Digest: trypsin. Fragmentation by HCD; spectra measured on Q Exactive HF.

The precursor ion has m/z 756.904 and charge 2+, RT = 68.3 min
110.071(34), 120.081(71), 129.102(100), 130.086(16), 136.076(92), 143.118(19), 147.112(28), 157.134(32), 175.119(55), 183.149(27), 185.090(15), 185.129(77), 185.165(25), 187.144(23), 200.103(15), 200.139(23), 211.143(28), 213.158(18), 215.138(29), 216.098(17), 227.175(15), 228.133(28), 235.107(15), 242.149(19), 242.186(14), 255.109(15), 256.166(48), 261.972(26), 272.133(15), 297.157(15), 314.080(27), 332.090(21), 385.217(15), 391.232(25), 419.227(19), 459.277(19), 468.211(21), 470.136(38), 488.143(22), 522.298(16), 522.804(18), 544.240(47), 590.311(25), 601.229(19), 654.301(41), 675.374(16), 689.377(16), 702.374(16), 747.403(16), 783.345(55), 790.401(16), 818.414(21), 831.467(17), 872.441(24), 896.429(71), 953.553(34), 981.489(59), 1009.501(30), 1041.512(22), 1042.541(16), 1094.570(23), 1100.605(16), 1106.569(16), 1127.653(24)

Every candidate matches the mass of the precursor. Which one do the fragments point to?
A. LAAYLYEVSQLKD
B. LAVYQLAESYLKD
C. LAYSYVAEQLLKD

A
Matched ions (b and y): 8 for A, 1 for B and 1 for C.

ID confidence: 0.99
Labelled peaks:
* 136.076 = immonium Y
* 185.129 = b2
* 981.489 = y8
* 256.166 = b3
* 157.134 = a2
* 590.311 = y5
* 391.232 = a4
* 1094.570 = y9
* 818.414 = y7
* 419.227 = b4
* 689.377 = y6